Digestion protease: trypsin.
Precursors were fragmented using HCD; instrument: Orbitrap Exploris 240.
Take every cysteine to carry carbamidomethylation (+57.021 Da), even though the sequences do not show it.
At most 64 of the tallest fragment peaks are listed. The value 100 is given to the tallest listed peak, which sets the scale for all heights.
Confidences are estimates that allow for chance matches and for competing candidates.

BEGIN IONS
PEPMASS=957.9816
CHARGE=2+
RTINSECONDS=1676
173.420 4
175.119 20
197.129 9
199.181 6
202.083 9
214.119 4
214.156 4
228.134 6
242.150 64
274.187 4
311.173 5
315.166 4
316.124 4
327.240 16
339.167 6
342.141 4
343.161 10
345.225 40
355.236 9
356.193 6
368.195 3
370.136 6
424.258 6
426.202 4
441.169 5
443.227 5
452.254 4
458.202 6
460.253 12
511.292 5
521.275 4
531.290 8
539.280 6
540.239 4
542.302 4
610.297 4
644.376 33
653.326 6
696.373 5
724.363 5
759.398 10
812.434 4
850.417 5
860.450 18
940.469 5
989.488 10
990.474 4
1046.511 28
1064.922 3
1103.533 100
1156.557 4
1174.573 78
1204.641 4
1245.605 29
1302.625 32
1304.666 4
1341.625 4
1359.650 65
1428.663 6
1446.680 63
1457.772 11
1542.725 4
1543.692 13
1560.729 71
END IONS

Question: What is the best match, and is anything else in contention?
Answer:
#1 AGLINSGGAAGGETDLADAVR (prob. 99%)

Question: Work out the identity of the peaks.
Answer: 175.119 [y1], 202.083 [int. NS], 214.156 [a3], 228.134 [int. IN], 242.150 [b3], 274.187 [y2], 315.166 [int. INS], 316.124 [int. NSGG], 327.240 [a4], 345.225 [y3], 355.236 [b4], 443.227 [y4-NH3], 452.254 [b5-NH3], 460.253 [y4], 531.290 [y5], 539.280 [b6-NH3], 644.376 [y6], 653.326 [b8-NH3], 724.363 [b9-NH3], 759.398 [y7], 812.434 [b10], 860.450 [y8], 989.488 [y9], 1046.511 [y10], 1103.533 [y11], 1156.557 [b14], 1174.573 [y12], 1245.605 [y13], 1302.625 [y14], 1341.625 [y15-H2O], 1359.650 [y15], 1428.663 [y16-H2O], 1446.680 [y16], 1542.725 [y17-H2O], 1543.692 [y17-NH3], 1560.729 [y17]

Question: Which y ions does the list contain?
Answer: y1, y2, y3, y4, y5, y6, y7, y8, y9, y10, y11, y12, y13, y14, y15, y16 and y17.

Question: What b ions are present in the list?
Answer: b3, b4, b10 and b14.

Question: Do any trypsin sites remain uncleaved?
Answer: Missed sites: 0.